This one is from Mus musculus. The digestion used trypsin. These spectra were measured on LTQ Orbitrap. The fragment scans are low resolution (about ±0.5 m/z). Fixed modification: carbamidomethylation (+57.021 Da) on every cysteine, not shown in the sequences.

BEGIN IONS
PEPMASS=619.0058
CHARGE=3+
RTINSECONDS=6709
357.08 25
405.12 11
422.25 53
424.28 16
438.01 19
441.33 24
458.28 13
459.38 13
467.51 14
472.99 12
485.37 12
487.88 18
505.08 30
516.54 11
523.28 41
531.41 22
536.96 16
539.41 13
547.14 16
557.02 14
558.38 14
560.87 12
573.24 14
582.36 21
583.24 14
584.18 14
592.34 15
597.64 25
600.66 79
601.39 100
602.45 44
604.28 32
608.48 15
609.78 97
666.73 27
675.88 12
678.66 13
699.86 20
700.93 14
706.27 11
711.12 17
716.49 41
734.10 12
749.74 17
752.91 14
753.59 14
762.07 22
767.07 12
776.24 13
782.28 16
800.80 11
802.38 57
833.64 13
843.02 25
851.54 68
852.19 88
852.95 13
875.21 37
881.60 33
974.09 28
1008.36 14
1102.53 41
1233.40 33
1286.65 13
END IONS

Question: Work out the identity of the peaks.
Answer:
* 523.28 = y5
* 441.33 = y8 2+ +QMV
* 547.14 = y10 2+ +LV
* 405.12 = b4
* 762.07 = b7 +EVE
* 875.21 = b8 +L
* 438.01 = b8 2+
* 487.88 = b9 2+ +V
* 1102.53 = b10 +Q
* 1233.40 = b11 +M
* 666.73 = b12 2+ +V
* 716.49 = b13 2+ +V
* 802.38 = b15 2+ +DG
* 852.19 = b16 2+ +V
* 843.02 = y15 2+ or b16-H2O 2+

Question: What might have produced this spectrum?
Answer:
#1 LGFSEVELVQMVVDGVK(+6)	near certain

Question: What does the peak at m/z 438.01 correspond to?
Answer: Assignment for m/z 438.01: b8 2+, i.e. the first 8 residues (LGFSEVEL), charge 2+.